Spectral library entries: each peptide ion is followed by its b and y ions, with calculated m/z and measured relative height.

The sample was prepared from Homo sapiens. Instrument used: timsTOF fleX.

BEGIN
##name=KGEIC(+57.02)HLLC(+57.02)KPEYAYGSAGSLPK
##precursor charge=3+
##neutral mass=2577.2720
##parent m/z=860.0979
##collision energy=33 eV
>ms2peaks
620.320 | 50 [b10^2]; 659.372 | 46 [y7]; 670.330 | 100 [y13^2]; 716.394 | 61 [y8]; 734.378 | 58 [y14^2]; 814.900 | 31 [b13^2]
931.950 | 34 [b15^2]; 950.494 | 12 [y10]; 951.508 | 37 [b8]; 996.006 | 40 [y18^2]; 1068.006 | 46 [b19^2]; 1111.522 | 47 [b20^2]
1168.064 | 62 [b21^2]
END

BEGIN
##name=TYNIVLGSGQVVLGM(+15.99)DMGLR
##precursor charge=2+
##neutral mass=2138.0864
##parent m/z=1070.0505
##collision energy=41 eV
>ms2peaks
591.314 | 92 [b5]; 795.349 | 94 [y7]; 908.433 | 81 [y8]; 1231.668 | 100 [b12]; 1291.650 | 85 [y12]; 1435.703 | 17 [y14]
END

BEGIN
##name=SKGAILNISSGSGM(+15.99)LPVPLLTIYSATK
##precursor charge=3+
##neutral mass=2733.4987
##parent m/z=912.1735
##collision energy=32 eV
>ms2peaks
553.826 | 100 [y10^2]; 569.293 | 72 [y5]; 603.361 | 83 [y11^2]; 651.887 | 47 [y12^2]; 660.335 | 69 [b14^2]; 682.377 | 47 [y6]
684.404 | 50 [b7]; 716.877 | 65 [b15^2]; 765.403 | 74 [b16^2]; 814.937 | 72 [b17^2]; 896.509 | 12 [y8]; 1009.593 | 32 [y9]
1106.646 | 70 [y10]; 1165.145 | 25 [b23^2]; 1302.767 | 32 [y12]; 1432.746 | 24 [b15]
END

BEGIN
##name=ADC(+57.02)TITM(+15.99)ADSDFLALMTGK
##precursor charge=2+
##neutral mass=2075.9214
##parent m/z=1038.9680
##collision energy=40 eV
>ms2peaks
305.182 | 41 [y3]; 347.102 | 59 [b3]; 436.222 | 100 [y4]; 448.150 | 63 [b4]; 549.307 | 19 [y5]; 561.234 | 86 [b5]
620.344 | 56 [y6]; 662.281 | 72 [b6]; 733.428 | 44 [y7]; 809.317 | 75 [b7]; 880.354 | 42 [b8]; 995.381 | 96 [b9]
995.523 | 98 [y9]; 1082.555 | 44 [y10]; 1197.440 | 26 [b11]; 1197.582 | 11 [y11]; 1268.619 | 50 [y12]; 1415.655 | 36 [y13]
1457.592 | 50 [b13]; 1516.702 | 43 [y14]; 1629.786 | 60 [y15]; 1641.714 | 9 [b15]
END

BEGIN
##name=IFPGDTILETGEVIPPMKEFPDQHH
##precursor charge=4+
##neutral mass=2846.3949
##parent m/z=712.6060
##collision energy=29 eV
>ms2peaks
390.675 | 100 [y6^2]; 415.234 | 35 [b4]; 631.309 | 50 [b6]; 633.274 | 64 [y5]; 633.290 | 62 [y10^2]; 681.817 | 79 [y11^2]
738.359 | 55 [y12^2]; 744.393 | 39 [b7]; 780.342 | 78 [y6]; 787.893 | 69 [y13^2]; 852.414 | 34 [y14^2]; 857.477 | 46 [b8]
880.925 | 79 [y15^2]; 909.385 | 26 [y7]; 931.449 | 50 [y16^2]; 986.519 | 30 [b9]; 995.970 | 68 [y17^2]; 1037.480 | 9 [y8]
1052.512 | 28 [y18^2]; 1217.091 | 49 [y21^2]; 1273.631 | 53 [b12]; 1362.626 | 46 [y11]
END

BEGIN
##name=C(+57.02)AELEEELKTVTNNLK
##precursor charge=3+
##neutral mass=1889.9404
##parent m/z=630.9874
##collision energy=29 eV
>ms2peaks
361.118 | 45 [b3]; 374.240 | 59 [y3]; 474.202 | 43 [b4]; 589.330 | 54 [y5]; 709.380 | 100 [y12^2]; 732.287 | 22 [b6]
765.922 | 21 [y13^2]; 789.446 | 9 [y7]; 830.444 | 50 [y14^2]; 865.962 | 74 [y15^2]; 917.541 | 46 [y8]; 974.414 | 44 [b8]
1030.625 | 47 [y9]
END

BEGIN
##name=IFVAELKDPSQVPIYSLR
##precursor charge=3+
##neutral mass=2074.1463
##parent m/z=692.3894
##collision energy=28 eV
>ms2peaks
374.721 | 11 [y6^2]; 488.285 | 76 [y8^2]; 560.308 | 10 [b5]; 614.832 | 67 [b11^2]; 664.366 | 13 [b12^2]; 701.888 | 62 [y12^2]
748.435 | 59 [y6]; 758.430 | 100 [y13^2]; 847.504 | 42 [y7]; 908.004 | 45 [y16^2]; 1159.647 | 10 [y10]; 1274.674 | 26 [y11]
END

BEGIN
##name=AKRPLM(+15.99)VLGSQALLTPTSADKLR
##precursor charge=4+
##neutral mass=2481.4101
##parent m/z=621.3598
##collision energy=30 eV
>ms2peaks
356.240 | 41 [b3]; 444.251 | 100 [y8^2]; 491.797 | 76 [b9^2]; 494.775 | 51 [y9^2]; 531.325 | 29 [y4]; 599.342 | 29 [b11^2]
634.861 | 41 [b12^2]; 643.377 | 49 [y12^2]; 689.394 | 44 [y6]; 691.403 | 63 [b13^2]; 713.413 | 32 [b6]; 747.945 | 42 [b14^2]
750.923 | 47 [y14^2]; 779.433 | 66 [y15^2]; 790.442 | 44 [y7]; 798.469 | 16 [b15^2]; 812.481 | 27 [b7]; 835.975 | 40 [y16^2]
887.495 | 45 [y8]; 925.565 | 29 [b8]; 982.587 | 8 [b9]; 988.542 | 10 [y9]; 1101.626 | 21 [y10]; 1214.710 | 29 [y11]
END

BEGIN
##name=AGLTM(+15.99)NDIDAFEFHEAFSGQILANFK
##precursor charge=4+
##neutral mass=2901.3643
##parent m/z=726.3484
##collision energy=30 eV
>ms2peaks
294.181 | 64 [y2]; 417.248 | 100 [y7^2]; 479.261 | 46 [y4]; 592.345 | 81 [y5]; 705.429 | 75 [y6]; 719.303 | 59 [b7]
832.387 | 50 [b8]; 833.488 | 50 [y7]; 890.509 | 58 [y8]; 947.414 | 25 [b9]; 963.422 | 47 [b17^2]; 1035.449 | 44 [b19^2]
1036.000 | 53 [y18^2]; 1099.478 | 72 [b20^2]; 1156.020 | 53 [b21^2]
END

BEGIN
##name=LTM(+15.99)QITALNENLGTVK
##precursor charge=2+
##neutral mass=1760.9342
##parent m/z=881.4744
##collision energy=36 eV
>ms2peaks
517.334 | 95 [y5]; 603.317 | 70 [b5]; 704.365 | 95 [b6]; 775.402 | 47 [b7]; 874.463 | 92 [y8]; 888.486 | 32 [b8]
987.547 | 63 [y9]; 1058.584 | 70 [y10]; 1159.632 | 100 [y11]; 1272.716 | 88 [y12]
END

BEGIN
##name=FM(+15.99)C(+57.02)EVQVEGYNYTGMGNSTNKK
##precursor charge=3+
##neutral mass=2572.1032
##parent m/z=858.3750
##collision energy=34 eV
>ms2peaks
584.184 | 27 [b4]; 657.809 | 100 [y12^2]; 683.253 | 76 [b5]; 748.395 | 69 [y7]; 811.311 | 47 [b6]; 832.373 | 86 [y15^2]
879.435 | 58 [y8]; 910.380 | 47 [b7]; 945.936 | 96 [y17^2]; 995.470 | 51 [y18^2]; 1037.504 | 31 [y10]; 1039.422 | 44 [b8]
1140.007 | 40 [y20^2]
END